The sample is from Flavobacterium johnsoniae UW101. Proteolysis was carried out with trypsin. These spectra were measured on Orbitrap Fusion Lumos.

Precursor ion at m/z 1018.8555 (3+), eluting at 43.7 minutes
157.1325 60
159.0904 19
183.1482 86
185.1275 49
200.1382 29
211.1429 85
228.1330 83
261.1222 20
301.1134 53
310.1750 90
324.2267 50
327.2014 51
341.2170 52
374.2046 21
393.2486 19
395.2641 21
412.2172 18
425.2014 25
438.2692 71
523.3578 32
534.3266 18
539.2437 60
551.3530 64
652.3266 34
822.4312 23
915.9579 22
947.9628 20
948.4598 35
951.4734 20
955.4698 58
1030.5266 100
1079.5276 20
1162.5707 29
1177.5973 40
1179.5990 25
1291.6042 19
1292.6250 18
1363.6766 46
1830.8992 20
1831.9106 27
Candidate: ALYPLLNLVYPSINKEM(ox)QEGLINDYK
Chance of being right: 0.90
Mods: oxidation on M17 | Elemental formula: C140H220N32O42S | Calculated mass: 3053.5784 Da | Explained intensity: 52% | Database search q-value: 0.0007 | Species: Flavobacterium johnsoniae | Neutral mass: 3053.545 Da
Peak labels:
157.1325 60 a2
159.0904 19 ?
183.1482 86 ?
185.1275 49 b2
200.1382 29 ?
211.1429 85 ?
228.1330 83 ?
261.1222 20 y4-H2O++
301.1134 53 ?
310.1750 90 y2
324.2267 50 internal-PLL
327.2014 51 internal-NLV
341.2170 52 internal-LLN
374.2046 21 y6-H2O++
393.2486 19 ?
395.2641 21 ?
412.2172 18 internal-PSIN
425.2014 25 y3
438.2692 71 internal-PLLN
523.3578 32 ?
534.3266 18 ?
539.2437 60 y4
551.3530 64 internal-PLLNL
652.3266 34 y5
822.4312 23 y7
915.9579 22 y16-CH4SO++
947.9628 20 y16++
948.4598 35 y16++ 13C
951.4734 20 y8
955.4698 58 ?
1030.5266 100 ?
1079.5276 20 y9
1162.5707 29 y10-CH4SO
1177.5973 40 ?
1179.5990 25 ?
1291.6042 19 y11-CH4SO
1292.6250 18 ?
1363.6766 46 ?
1830.8992 20 ?
1831.9106 27 ?